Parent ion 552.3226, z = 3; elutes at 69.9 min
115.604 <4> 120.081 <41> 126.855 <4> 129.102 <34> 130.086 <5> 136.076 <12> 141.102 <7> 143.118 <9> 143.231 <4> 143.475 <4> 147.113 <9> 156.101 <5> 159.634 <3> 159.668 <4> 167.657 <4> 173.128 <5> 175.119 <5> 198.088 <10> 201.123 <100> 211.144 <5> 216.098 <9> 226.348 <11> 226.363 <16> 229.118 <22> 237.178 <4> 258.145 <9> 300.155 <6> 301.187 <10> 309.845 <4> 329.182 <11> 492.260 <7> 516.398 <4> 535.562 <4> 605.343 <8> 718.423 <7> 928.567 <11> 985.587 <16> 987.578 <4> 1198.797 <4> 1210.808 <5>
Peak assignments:
| m/z | ion |
|---|---|
| 147.113 | y1 |
| 492.260 | y3 |
| 605.343 | y4 |
| 718.423 | y5 |
| 928.567 | y7 |
| 985.587 | y8 |
| 229.118 | b2 |
| 300.155 | b3 |
| 129.102 | y1-H2O |
| 130.086 | y1-NH3 |
| 201.123 | a2 |
| 198.088 | int(ASG-H2O) |
| 211.144 | int(PL) |
| 216.098 | int(ASG) |
| 258.145 | int(SGL) |
| 329.182 | int(IASG) |
Likeliest peptide: DIASGLIGPLIIC(cam)K(cam)K (confidence 90%)
Formula: C74H131N19O21S; Calculated monoisotopic mass: 1653.9488 Da; Error: -1.7 ppm; Explained intensity: 61%; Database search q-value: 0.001; Order not shown by the fragments: D1-I2, S4-I7, P9-L10, C13-K14

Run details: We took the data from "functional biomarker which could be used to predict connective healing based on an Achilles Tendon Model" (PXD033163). The biological material was derived from Homo sapiens. Pulverized tendon solubilized in urea/NaCl/ProteaseMAX with bead disruption, reduced, alkylated, trypsin digested overnight, C18 cleanup; C18 EASY-spray nanoLC on Ultimate 3000 with Q Exactive HF, data-dependent HCD; label-free quantification. The sample: material: Achilles tendon biopsy; clinical group: acute Achilles tendon rupture; method: C18 nanoLC, Q Exactive HF, data-dependent HCD. The protease used was trypsin. Fragment ions were generated by HCD.